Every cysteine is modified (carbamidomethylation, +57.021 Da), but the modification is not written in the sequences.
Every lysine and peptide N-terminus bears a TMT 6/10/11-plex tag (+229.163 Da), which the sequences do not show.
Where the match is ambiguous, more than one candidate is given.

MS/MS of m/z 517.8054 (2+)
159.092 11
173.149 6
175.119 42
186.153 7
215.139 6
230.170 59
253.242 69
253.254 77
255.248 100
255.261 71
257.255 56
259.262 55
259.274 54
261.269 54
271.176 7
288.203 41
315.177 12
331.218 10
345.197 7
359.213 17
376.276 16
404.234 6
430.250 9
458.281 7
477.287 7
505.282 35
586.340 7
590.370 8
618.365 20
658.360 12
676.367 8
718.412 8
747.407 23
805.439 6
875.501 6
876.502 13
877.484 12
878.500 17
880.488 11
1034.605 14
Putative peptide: SSTIEIR [99%]
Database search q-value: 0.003
Taxon: Mytilus galloprovincialis
Precursor neutral mass: 1033.596 Da
Peak assignments: y1 at 175.119 | whole tag at 230.170 | y2-NH3 at 271.176 | y2 at 288.203 | b2 at 404.234 | a3 at 477.287 | b3 at 505.282 | a4 at 590.370 | b4 at 618.365 | y6 at 718.412 | b5 at 747.407 | parent at 1034.605

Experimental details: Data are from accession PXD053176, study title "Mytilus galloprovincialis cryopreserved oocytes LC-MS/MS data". The sample was obtained from Mytilus galloprovincialis. Conditions of this sample: material: oocytes; multiplexed conditions: seawater control, DMSO 1.5 M, ethylene glycol 1.5 M, each cryoprotectant with flash freezing or monitored slow freezing; fraction: 3. Protease used: trypsin. MS instrument: LTQ Orbitrap Elite.